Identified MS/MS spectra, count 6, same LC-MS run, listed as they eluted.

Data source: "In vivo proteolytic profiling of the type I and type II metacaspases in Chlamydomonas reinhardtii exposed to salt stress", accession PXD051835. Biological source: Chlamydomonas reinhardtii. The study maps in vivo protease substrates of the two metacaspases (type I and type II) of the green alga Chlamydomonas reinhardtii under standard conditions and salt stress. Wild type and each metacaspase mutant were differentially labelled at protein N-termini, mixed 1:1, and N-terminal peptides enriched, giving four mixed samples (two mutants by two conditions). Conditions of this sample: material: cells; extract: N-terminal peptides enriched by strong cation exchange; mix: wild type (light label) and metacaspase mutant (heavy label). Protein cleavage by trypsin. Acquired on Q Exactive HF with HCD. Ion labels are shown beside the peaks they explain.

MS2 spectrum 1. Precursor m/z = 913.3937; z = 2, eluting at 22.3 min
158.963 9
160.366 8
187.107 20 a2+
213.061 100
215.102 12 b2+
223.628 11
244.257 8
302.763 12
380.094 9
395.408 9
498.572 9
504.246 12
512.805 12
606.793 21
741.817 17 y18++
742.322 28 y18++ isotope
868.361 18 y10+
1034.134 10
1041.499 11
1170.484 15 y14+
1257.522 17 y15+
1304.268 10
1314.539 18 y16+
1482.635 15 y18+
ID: DVEPAGSSGSAGSSGSSSSGR
Estimated confidence: 90%
Close rivals: none close
Chemical formula: C68H112N24O35 | Calculated monoisotopic mass: 1824.7722 Da | Protein's organism: Chlamydomonas reinhardtii | Residues whose order the peaks leave open: D1-V2, P4-A5, S8-A11, G12-R21

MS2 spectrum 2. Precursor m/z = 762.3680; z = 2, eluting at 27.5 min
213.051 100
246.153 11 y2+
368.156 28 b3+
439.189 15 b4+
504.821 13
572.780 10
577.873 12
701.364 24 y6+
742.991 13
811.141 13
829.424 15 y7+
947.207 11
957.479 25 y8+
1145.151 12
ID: (pyro)-QQQAQQQAQQQAR
Estimated confidence: 99%
Close rivals: none close
Chemical formula: C60H98N24O23 | Calculated monoisotopic mass: 1522.7237 Da | Residues whose order the peaks leave open: Q1-Q3, A8-Q11, A12-R13

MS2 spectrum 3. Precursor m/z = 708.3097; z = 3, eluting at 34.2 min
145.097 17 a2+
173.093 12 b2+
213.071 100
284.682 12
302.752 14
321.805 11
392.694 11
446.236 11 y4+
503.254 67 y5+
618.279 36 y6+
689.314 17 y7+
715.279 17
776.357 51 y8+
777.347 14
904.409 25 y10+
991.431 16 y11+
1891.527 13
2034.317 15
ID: TAPSTADDGAASSSGASADGPSSR
Estimated confidence: 90%
Close rivals: none close
Chemical formula: C81H131N27O40 | Calculated monoisotopic mass: 2121.9047 Da | Protein's organism: Chlamydomonas reinhardtii | Residues whose order the peaks leave open: T1-A2, P3-S13, G15-A16, P21-R24

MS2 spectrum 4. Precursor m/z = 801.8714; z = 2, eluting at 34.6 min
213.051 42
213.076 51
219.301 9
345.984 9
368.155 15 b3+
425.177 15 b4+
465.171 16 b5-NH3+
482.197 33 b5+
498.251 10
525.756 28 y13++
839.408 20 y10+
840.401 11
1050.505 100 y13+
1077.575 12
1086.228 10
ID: (pyro)-QQQGGAPGGPGGGGGPNAR
Estimated confidence: 90%
Close rivals: none close
Chemical formula: C64H99N25O24 | Calculated monoisotopic mass: 1601.7295 Da | Protein's organism: Chlamydomonas reinhardtii | Residues whose order the peaks leave open: Q1-Q3, P7-G9, P10-R19

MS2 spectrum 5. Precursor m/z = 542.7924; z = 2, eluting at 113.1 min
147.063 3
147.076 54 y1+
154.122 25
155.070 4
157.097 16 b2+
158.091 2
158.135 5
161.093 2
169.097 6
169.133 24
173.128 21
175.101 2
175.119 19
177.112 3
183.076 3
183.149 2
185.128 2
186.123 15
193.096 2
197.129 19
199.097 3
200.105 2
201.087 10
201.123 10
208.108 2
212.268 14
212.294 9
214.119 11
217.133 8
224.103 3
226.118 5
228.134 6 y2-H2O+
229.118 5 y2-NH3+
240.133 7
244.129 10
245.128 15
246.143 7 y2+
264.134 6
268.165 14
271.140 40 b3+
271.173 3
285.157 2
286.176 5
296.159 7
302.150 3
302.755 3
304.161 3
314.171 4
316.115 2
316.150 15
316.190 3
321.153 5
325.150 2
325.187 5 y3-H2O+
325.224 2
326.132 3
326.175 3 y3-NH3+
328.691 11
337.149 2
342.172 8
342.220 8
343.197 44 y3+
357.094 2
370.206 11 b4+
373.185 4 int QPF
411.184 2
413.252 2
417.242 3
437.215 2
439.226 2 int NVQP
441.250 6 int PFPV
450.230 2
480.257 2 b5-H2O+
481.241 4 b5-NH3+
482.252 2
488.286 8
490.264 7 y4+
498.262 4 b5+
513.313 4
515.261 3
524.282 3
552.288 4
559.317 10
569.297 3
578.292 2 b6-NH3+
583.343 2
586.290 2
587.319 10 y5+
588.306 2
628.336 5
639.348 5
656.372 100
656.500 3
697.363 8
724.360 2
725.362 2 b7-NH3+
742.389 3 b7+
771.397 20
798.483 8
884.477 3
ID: GVNVQPFPVQ
Estimated confidence: 99%
Close rivals: none close
Chemical formula: C50H77N13O14 | Calculated monoisotopic mass: 1083.5713 Da | Protein's organism: Chlamydomonas reinhardtii | Residues whose order the peaks leave open: G1-V2

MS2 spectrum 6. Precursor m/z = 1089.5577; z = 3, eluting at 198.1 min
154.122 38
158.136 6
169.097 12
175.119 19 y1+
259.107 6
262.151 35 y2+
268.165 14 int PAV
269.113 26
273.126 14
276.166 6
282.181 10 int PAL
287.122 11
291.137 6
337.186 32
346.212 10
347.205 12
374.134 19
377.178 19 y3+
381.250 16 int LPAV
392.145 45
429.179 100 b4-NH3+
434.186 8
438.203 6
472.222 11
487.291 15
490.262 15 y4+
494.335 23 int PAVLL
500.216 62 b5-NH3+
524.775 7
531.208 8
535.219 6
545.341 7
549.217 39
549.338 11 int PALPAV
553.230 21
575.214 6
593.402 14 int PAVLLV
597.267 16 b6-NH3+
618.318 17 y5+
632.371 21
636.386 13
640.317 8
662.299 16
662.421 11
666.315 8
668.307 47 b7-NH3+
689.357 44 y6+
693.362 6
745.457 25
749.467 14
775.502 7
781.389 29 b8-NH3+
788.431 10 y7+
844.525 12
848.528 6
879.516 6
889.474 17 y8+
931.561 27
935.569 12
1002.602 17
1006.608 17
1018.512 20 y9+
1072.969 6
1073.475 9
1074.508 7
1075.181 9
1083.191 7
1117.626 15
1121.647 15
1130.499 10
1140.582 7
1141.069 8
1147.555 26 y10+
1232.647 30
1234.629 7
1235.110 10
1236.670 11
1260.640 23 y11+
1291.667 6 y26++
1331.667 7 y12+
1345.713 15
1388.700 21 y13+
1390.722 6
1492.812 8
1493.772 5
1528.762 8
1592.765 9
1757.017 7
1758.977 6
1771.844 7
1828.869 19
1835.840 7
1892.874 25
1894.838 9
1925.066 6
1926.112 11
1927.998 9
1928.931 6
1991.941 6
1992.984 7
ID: QLGM(ox)APALPAVLLVGGGEGMGALEETVAQLDSR
Estimated confidence: 90%
Close rivals: none close
Chemical formula: C140H236N38O47S2 | Calculated monoisotopic mass: 3265.6686 Da | Protein's organism: Chlamydomonas reinhardtii | Residues whose order the peaks leave open: Q1-A7, L8-M20